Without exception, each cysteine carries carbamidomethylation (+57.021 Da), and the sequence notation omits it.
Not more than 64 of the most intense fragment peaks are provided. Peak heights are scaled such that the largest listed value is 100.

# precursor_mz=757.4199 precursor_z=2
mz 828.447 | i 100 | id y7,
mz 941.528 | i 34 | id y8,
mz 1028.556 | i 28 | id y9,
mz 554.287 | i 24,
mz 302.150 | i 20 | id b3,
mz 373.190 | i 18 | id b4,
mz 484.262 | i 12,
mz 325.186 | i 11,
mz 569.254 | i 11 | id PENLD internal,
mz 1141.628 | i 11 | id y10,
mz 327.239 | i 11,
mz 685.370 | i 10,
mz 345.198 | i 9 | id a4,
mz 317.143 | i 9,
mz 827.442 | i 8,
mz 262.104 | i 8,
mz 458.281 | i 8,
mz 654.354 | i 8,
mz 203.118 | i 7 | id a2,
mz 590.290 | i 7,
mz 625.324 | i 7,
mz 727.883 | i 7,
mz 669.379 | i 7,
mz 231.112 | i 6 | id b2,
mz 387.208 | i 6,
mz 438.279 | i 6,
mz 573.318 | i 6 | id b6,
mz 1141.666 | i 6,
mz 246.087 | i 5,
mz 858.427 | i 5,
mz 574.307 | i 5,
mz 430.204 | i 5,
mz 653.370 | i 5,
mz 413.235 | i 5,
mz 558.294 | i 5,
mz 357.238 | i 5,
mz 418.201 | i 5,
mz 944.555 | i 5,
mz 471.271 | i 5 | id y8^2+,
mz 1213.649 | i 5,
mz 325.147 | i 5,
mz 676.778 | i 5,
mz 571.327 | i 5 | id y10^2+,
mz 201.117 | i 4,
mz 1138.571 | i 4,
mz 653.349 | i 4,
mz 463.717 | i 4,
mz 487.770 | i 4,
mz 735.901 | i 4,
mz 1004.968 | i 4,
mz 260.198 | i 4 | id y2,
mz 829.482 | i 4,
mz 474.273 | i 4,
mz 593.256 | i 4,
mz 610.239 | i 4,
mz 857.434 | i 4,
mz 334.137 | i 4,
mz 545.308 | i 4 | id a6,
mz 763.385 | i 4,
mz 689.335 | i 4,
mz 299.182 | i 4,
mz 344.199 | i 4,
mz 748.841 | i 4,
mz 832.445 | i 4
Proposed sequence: MVAAISLPENLDLK, probability 99%
Elemental formula: C67H116N16O21S | Calculated mass: 1512.8222 Da | Precursor error: +2.0 ppm | Matched intensity: 48% | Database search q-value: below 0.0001 | Species: Caulobacter vibrioides | Neutral mass: 1512.825 Da

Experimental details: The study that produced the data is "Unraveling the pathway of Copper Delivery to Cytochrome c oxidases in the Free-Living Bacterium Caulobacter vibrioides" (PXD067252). Organism(s): Caulobacter vibrioides NA1000. The sample: strain: NA1000; material: whole cells. Proteins were subjected to digestion with trypsin. Spectra from timsTOF Pro.